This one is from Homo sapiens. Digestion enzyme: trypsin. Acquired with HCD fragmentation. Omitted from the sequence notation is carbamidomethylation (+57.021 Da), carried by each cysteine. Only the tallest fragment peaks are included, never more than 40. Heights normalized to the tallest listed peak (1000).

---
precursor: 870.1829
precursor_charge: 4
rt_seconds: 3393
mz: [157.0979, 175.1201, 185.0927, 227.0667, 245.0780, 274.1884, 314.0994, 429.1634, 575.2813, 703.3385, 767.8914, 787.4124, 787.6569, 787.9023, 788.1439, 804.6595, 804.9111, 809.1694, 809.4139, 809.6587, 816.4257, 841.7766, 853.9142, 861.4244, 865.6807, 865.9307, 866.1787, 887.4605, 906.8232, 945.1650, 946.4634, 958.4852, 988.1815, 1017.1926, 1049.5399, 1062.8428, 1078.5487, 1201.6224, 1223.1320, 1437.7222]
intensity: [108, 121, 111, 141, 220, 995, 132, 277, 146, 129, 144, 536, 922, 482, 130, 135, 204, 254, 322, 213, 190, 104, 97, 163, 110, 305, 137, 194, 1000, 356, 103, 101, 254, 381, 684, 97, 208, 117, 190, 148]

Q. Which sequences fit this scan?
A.
#1 EDSPSEDPVFLRTLGKGDWFGEKALQGEDVR, confident

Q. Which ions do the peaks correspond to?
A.
internal SP-CO	157.0979
y(1)	175.1201
internal SP	185.0927
b(2)-H2O	227.0667
b(2)	245.0780
y(2)	274.1884
b(3)-H2O	314.0994
b(4)	429.1634
y(5)	575.2813
y(6)	703.3385
y(13) 2+	767.8914
y(28) 4+	787.4124
y(28) 4+ isotope	787.6569
y(28) 4+ 2nd isotope	787.9023
y(29) 4+	809.1694
y(29) 4+ isotope	809.4139
y(29) 4+ 2nd isotope	809.6587
y(7)	816.4257
y(15) 2+	853.9142
parent-H2O 4+	865.6807
parent-NH3 4+	865.9307
parent-NH3 4+ isotope	866.1787
y(8)	887.4605
y(24) 3+	906.8232
y(25) 3+	945.1650
y(17) 2+	946.4634
y(26) 3+	988.1815
y(27) 3+	1017.1926
y(28) 3+	1049.5399
y(29) 3+	1078.5487
y(11)	1201.6224